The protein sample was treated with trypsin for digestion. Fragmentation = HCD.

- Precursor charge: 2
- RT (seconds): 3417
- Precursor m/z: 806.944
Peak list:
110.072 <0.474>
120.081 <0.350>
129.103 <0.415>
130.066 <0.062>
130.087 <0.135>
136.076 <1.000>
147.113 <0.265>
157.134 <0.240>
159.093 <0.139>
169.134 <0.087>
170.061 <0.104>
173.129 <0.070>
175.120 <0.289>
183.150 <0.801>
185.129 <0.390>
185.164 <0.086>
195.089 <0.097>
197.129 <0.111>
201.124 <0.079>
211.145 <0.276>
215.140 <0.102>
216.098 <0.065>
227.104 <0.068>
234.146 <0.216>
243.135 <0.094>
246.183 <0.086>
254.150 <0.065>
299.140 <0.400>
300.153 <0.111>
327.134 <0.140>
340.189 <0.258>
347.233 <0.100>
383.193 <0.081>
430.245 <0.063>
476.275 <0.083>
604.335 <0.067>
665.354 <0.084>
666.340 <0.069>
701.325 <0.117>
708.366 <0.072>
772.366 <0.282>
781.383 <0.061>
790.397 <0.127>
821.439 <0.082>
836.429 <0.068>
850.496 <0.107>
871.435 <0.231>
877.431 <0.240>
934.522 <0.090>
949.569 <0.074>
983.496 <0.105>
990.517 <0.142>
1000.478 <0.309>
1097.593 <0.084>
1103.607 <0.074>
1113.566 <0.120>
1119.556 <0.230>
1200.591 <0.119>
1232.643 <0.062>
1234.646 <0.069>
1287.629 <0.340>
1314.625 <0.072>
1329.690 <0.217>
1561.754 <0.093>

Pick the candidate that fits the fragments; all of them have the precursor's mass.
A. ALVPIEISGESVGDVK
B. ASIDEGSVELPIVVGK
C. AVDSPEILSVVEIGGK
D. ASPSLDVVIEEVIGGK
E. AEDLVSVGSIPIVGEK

A = ALVPIEISGESVGDVK.

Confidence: confident
Assignments: [(129.103, "y1-H2O"), (130.087, "y1-NH3"), (147.113, "y1"), (157.134, "a2"), (185.129, "b2"), (246.183, "y2"), (340.189, "PIE internal"), (604.335, "y6"), (665.354, "y13^2"), (790.397, "y8"), (877.431, "y9"), (990.517, "y10"), (1119.556, "y11"), (1232.643, "y12"), (1329.690, "y13")]